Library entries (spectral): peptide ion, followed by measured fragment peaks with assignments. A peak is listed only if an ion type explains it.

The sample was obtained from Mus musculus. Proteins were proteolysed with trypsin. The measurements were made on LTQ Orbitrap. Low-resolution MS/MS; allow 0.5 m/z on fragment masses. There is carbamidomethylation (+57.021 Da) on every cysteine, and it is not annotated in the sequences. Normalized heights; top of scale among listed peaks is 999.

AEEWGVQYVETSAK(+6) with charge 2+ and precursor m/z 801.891
330.2 71 b3
412.4 179 y4
488.4 75 a4
516.2 219 b4
523.3 76 y5-H2O
524.4 116 y5-NH3
541.5 338 y5
573.1 70 b5
637.5 203 y11²⁺
640.4 242 y6
644.3 71 a6
654.4 169 b6-H2O
672.4 334 b6
793.2 280 p-H2O²⁺
931.5 999 y8
945.5 73 b8-H2O
963.5 138 b8
1030.5 209 y9
1062.6 223 b9
1087.7 958 y10
1191.6 147 b10
1273.7 399 y11
1292.6 132 b11
1402.7 71 y12
1450.7 68 b13
Confidence in the match: very strong